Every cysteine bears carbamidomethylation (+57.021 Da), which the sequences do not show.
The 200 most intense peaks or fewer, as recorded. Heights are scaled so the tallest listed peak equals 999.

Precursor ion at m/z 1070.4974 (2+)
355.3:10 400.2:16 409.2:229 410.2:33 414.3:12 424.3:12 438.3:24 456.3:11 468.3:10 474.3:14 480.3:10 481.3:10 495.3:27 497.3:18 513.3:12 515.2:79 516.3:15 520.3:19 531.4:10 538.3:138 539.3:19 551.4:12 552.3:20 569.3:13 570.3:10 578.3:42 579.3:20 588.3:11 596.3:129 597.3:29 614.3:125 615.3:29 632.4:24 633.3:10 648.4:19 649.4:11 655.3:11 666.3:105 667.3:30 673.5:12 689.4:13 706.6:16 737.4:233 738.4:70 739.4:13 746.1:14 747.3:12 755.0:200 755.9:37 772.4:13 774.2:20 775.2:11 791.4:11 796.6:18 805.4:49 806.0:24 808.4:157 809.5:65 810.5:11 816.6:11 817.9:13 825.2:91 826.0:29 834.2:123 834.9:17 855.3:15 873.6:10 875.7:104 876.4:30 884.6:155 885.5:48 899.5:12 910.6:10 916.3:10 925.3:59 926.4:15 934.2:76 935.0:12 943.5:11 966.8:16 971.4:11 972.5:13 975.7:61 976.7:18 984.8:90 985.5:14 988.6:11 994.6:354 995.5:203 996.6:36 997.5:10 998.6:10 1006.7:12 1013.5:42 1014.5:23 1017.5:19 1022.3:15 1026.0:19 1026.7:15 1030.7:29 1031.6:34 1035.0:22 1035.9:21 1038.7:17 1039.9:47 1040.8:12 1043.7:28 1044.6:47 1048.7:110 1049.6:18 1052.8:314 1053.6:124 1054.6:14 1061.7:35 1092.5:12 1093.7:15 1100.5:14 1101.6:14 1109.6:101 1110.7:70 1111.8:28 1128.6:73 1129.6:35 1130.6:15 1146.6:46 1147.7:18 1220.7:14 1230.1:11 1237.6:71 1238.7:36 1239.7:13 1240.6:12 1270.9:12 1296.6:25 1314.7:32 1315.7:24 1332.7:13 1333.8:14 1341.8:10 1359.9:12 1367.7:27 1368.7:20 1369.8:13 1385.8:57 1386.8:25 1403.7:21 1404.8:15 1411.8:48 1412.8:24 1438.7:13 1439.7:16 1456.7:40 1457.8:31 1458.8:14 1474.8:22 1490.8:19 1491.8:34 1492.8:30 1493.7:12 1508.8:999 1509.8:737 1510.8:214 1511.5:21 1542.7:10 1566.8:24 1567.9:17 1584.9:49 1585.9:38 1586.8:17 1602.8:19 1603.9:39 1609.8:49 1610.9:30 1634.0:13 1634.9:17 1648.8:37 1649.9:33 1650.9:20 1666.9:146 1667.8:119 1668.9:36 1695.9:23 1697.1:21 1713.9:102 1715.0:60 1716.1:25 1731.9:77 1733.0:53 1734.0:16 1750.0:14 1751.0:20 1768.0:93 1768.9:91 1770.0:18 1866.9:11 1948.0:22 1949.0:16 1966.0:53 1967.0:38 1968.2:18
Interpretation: ATTVTGTPCQEWAAQEPHR
Probability: 0.99
Mods: only the fixed ones
Formula: C90H138N28O31S
Precursor error: -0.0 ppm
Share of listed intensity explained: 60%
Bond coverage: 14 of 18
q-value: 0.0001
From protein: Apolipoprotein(a) (LPA, P08519)
Organism: Homo sapiens
Matched peaks:
409.2: y3
538.3: y4
666.3: y5
737.4: y6
808.4: y7
994.6: y8
1411.8: y11
1508.8: y12
755.0: y12^2+
1609.8: y13
805.4: y13^2+
1666.9: y14
834.2: y14^2+
1768.0: y15
884.6: y15^2+
984.8: y17^2+
1035.0: y18^2+
632.4: b7
1146.6: b11
1403.7: b13
1474.8: b14
1731.9: b16
1966.0: b18
1648.8: y14-18
825.2: y14-18^2+
875.7: y15-18^2+
614.3: b7-18
1128.6: b11-18
1314.7: b12-18
1385.8: b13-18
1456.7: b14-18
1713.9: b16-18
1948.0: b18-18
410.2: y3 M+1
539.3: y4 M+1
633.3: b7 M+1
667.3: y5 M+1
738.4: y6 M+1
809.5: y7 M+1
995.5: y8 M+1
1147.7: b11 M+1
1386.8: b13-18 M+1
1404.8: b13 M+1
1412.8: y11 M+1
1457.8: b14-18 M+1
1509.8: y12 M+1
1610.9: y13 M+1
1649.9: y14-18 M+1
1667.8: y14 M+1
1715.0: b16-18 M+1
1733.0: b16 M+1
1768.9: y15 M+1
1949.0: b18-18 M+1
1967.0: b18 M+1

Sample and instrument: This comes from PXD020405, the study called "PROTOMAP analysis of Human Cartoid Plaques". Material from Homo sapiens was analysed. Recorded for this sample: material: carotid atherosclerotic plaque tissue; clinical group: carotid atherosclerosis; method: SDS-PAGE in-gel tryptic digest, label-free LC-MS/MS; fraction: gel band 1. Digestion was done with trypsin. Precursor fragmentation: CID. Low-resolution MS/MS; allow 0.5 m/z on fragment masses.